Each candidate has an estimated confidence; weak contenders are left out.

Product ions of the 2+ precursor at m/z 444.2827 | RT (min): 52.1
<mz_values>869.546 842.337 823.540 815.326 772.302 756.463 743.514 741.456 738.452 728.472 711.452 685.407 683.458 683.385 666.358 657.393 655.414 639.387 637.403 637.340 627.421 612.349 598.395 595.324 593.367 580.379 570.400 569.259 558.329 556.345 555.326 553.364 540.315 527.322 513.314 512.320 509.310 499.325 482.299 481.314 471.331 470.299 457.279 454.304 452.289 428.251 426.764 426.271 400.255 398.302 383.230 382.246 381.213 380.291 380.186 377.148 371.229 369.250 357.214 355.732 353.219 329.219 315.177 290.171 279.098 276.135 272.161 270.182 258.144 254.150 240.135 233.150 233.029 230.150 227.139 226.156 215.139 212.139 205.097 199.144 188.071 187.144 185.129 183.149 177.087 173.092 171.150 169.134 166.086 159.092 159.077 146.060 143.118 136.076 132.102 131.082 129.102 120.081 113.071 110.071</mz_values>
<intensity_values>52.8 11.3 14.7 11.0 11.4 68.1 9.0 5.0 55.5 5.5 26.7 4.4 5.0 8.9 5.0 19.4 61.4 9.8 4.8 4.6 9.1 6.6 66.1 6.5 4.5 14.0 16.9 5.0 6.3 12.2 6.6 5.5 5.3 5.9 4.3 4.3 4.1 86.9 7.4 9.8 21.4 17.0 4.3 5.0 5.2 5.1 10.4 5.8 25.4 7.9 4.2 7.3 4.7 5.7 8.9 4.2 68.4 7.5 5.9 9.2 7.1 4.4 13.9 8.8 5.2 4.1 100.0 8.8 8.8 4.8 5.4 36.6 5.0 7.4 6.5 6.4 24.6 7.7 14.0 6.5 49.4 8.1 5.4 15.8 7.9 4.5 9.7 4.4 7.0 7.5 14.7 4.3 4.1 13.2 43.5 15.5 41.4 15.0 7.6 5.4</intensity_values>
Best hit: KTAVVVGTI [99%]
Modified residues: none
Formula: C40H74N10O12
Monoisotopic mass: 886.5488 Da
Matched intensity: 59%
Bond coverage: 6 of 8
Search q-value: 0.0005
Observed mass: 886.551 Da
Fragment matches:
132.10: y1
233.15: y2
290.17: y3
230.15: b2
400.26: b4
499.33: b5
598.40: b6
655.41: b7
756.46: b8
215.14: y2-H2O
272.16: y3-H2O
371.23: y4-H2O
470.30: y5-H2O
741.46: y8-H2O
212.14: b2-H2O
382.25: b4-H2O
383.23: b4-NH3
481.31: b5-H2O
482.30: b5-NH3
580.38: b6-H2O
637.40: b7-H2O
738.45: b8-H2O
471.33: a5
570.40: a6
627.42: a7
728.47: a8
131.08: internal-GT-CO
159.08: internal-GT
171.15: internal-VV-CO
173.09: internal-TA
199.14: internal-VV
240.14: internal-VGT-H2O
258.14: internal-VGT
270.18: internal-AVV
357.21: internal-VVGT
369.25: internal-AVVV

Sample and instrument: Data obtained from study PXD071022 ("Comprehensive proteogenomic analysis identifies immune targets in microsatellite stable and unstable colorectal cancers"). The sample material stems from Homo sapiens. Sample conditions: material: primary tumor tissue (colon); clinical group: colorectal adenocarcinoma; extract: HLA class I peptides (W6/32 immunoprecipitation). Was there a digestion step? No, the peptides were measured without protease treatment. Analysis was carried out on Orbitrap Ascend.